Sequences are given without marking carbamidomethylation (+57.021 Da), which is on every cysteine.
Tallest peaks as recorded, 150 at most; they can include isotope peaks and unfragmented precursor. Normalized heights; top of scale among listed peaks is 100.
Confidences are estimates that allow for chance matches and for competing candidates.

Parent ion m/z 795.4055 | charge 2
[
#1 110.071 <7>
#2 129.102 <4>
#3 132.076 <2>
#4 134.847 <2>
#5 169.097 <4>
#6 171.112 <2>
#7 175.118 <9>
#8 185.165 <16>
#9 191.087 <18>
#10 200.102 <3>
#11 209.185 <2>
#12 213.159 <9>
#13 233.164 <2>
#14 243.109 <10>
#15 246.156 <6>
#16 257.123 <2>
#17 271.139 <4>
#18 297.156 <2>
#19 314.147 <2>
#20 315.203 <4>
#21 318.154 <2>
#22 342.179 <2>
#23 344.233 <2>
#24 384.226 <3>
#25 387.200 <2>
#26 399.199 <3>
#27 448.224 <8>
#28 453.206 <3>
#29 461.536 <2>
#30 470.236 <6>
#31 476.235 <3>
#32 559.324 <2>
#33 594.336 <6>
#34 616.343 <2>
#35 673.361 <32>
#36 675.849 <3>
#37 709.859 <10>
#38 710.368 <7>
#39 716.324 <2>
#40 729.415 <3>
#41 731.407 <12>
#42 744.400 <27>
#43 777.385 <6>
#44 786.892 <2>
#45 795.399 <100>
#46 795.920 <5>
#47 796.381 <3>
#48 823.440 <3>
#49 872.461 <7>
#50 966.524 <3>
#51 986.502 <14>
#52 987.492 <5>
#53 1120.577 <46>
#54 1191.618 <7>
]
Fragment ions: 175.12: y1, 594.34: y6, 823.44: y8, 1120.58: y11, 1191.62: y12, 271.14: b3, 399.20: b4, 470.24: b5, 453.21: b5-NH3, 786.89: prec-NH3^2+, 297.16: internal-QAP
Plausible peptides:
- AAQQAPEATQPPAGPR: 0.90
Mods: none | Molecular formula: C67H108N22O23 | Precursor error: +0.4 ppm | Intensity explained: 20% | Bonds covered: 6 of 15 | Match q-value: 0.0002 | Organism: Streptomyces rimosus | Measured neutral mass: 1588.796 Da | Order taken from the database: A1-Q3, P6-A8, T9-Q10, P11-P15

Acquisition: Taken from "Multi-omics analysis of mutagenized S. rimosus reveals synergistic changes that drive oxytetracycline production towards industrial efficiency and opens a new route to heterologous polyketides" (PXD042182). The specimen is from Streptomyces rimosus subsp. rimosus. Experimental condition: material: cells. Digestion was done with trypsin. Instrument for these spectra: Q Exactive HF. Fragment peaks have been charge-reduced to 1+ wherever their charge could be determined.